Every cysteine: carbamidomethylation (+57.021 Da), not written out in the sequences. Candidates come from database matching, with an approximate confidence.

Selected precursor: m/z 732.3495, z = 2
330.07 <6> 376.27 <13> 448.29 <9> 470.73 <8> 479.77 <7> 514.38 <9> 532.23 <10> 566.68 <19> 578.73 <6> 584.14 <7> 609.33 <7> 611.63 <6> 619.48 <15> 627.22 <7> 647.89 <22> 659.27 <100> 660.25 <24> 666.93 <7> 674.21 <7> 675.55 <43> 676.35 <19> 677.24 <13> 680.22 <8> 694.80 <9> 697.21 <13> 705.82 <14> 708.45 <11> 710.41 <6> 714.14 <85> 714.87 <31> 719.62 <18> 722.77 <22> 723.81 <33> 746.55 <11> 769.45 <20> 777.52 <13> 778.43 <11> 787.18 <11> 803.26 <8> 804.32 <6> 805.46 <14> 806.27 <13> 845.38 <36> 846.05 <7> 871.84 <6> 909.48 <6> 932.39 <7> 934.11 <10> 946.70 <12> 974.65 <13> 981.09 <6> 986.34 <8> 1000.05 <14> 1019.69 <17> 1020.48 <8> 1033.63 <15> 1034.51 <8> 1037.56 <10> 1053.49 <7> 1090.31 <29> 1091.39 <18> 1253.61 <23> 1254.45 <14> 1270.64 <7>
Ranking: {"LPYGSTWPGEGSGR": "98%"}
Modifications: none; Calculated mass: 1462.6841 Da; Matched intensity: 36%; Bonds covered: 7 of 13; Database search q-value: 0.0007; Precursor neutral mass: 1462.684 Da; Residues the ladder does not order: L1-P2, P8-E10, G11-R14
Peak annotations: [(376.27, "y4"), (659.27, "y7"), (845.38, "y8"), (946.70, "y9"), (1033.63, "y10"), (1090.31, "y11"), (1253.61, "y12"), (619.48, "b6"), (805.46, "b7"), (666.93, "y13-18(2+)"), (723.81, "p-18(2+)"), (660.25, "y7 13C"), (1034.51, "y10 13C"), (1091.39, "y11 13C"), (1254.45, "y12 13C")]

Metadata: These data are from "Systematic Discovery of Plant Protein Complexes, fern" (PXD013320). The sample derives from Ceratopteris richardii. Sample conditions: run type: fraction series; material: frond extract; extract: native extract, size exclusion chromatography. enzyme=trypsin. Instrument for these spectra: Orbitrap Fusion. Fragments were measured at unit resolution, so match them within 0.5 m/z.